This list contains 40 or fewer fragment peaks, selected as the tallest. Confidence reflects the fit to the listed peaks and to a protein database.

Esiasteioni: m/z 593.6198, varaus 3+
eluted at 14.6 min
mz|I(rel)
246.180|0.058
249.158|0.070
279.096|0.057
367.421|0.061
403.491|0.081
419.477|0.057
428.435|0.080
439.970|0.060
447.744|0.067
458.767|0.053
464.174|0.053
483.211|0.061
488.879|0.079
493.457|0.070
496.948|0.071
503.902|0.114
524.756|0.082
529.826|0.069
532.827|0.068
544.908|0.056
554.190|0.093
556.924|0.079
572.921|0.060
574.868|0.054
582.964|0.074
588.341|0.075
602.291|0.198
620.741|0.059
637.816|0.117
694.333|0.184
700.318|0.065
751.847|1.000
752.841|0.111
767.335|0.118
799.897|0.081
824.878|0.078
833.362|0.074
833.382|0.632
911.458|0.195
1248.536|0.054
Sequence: IYDNAQYAHDVAGDVK (0.90)
Modifications: none
Formula: C78H115N21O27
Matched intensity: 51%
Bond coverage: 6 of 15
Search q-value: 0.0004
Protein: Uncharacterized protein (DAPK24_027340, A0AAV5R6A3)
Position in protein: 443-458
Neutral mass: 1777.838 Da
Order taken from the database: N4-Y7, A8-D10, V11-D14, V15-K16
Matched peaks:
  751.85 y14^2
  833.38 y15^2
  911.46 y9
  694.33 y13^2
  767.34 b14^2
  588.34 y6
  249.16 a2
  246.18 y2
  279.10 int YD
  464.17 int YDNA

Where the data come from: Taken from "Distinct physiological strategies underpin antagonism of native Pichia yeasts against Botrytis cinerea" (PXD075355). The study covers Pichia kudriavzevii and Pichia kluyveri. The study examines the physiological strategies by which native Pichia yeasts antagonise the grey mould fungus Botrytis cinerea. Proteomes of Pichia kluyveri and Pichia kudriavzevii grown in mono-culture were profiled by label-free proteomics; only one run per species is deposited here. Recorded for this sample: material: cells from culture; treatment: mono-culture. The digest was prepared with trypsin. Measurements were performed with timsTOF Pro as the instrument.